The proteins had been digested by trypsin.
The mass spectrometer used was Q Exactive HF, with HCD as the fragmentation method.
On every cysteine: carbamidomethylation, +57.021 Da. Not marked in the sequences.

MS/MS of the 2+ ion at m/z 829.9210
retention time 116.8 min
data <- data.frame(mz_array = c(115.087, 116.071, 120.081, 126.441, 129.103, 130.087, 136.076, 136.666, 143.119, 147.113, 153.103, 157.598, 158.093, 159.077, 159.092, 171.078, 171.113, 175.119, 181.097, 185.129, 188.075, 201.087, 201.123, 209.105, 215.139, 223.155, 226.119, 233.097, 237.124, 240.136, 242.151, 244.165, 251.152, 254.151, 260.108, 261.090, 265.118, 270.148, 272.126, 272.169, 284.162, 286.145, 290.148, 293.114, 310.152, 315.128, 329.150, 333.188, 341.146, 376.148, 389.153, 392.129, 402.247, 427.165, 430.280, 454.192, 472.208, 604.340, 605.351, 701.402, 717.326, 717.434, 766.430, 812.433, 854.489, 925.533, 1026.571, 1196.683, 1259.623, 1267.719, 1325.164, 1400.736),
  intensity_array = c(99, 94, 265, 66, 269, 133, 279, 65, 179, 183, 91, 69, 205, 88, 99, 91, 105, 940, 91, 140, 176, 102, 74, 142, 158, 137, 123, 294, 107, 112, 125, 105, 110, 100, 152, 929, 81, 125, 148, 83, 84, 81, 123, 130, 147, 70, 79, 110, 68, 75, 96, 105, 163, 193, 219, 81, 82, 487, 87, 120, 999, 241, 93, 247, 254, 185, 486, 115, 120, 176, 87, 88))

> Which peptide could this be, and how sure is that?
MEMAGITAHIGTITGR
Probability: 99%
Competing matches: none close

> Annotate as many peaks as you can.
[(158.09, "y1-17"), (175.12, "y1"), (233.10, "a2"), (242.15, "int. AGI"), (260.11, "int. MAG"), (261.09, "b2"), (310.15, "int. TAH"), (333.19, "y3"), (392.13, "b3"), (604.34, "y6"), (717.43, "y7"), (854.49, "y8"), (925.53, "y9"), (1026.57, "y10"), (1196.68, "y12"), (1267.72, "y13")]

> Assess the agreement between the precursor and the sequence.
The deviation from the calculated m/z of 829.9213 is -0.3 ppm.

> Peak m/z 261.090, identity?
The peak at m/z 261.090 comes from b2, that is, the first 2 residues (ME), charge 1+.

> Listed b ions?
b2 and b3.